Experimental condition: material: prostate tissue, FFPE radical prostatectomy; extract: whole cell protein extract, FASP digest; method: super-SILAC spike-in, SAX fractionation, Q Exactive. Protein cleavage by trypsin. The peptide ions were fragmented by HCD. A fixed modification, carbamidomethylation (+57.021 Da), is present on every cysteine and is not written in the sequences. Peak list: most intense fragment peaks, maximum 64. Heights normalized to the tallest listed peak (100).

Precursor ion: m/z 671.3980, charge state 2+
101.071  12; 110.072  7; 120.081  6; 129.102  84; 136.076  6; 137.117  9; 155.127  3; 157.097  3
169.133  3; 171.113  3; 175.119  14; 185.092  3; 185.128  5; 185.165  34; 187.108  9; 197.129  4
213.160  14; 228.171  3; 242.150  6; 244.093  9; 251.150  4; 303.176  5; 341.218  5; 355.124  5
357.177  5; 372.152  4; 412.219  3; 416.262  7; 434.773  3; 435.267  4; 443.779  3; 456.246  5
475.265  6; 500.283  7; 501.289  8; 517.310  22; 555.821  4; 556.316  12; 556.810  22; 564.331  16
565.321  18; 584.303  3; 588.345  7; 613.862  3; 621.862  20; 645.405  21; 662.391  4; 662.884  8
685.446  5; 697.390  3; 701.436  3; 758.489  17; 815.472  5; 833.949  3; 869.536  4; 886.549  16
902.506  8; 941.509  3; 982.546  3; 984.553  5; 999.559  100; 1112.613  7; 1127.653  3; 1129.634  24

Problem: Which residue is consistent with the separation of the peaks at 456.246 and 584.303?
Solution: The observed gap, 128.057, agrees with the residue mass of glutamine (Q), 128.059.

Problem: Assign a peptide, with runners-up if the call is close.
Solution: VLQDQLKTLQR (confident, 99%)

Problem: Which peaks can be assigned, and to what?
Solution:
175.119 y1+
303.176 y2+
416.262 y3+
517.310 y4+
645.405 y5+
758.489 y6+
886.549 y7+
443.779 y7++
501.289 y8++
1129.634 y9+
565.321 y9++
621.862 y10++
213.160 b2+
341.218 b3+
456.246 b4+
584.303 b5+
697.390 b6+
500.283 y4-NH3+
434.773 y7-H2O++
435.267 y7-NH3++
984.553 y8-NH3+
1112.613 y9-NH3+
556.316 y9-H2O++
556.810 y9-NH3++
185.165 a2+
662.391 precursor-H2O++
662.884 precursor-NH3++
242.150 int. LQ
244.093 int. QD
357.177 int. LQD
372.152 int. QDQ
101.071 Imm-Q

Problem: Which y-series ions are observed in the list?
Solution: y1, y2, y3, y4, y5, y6, y7, y8, y9 and y10.

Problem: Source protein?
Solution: Golgi membrane protein 1 (GOLM1, Q8NBJ4), residues 119 to 129.

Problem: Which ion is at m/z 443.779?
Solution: m/z 443.779: y7++, the last 7 residues (QLKTLQR), charge 2+.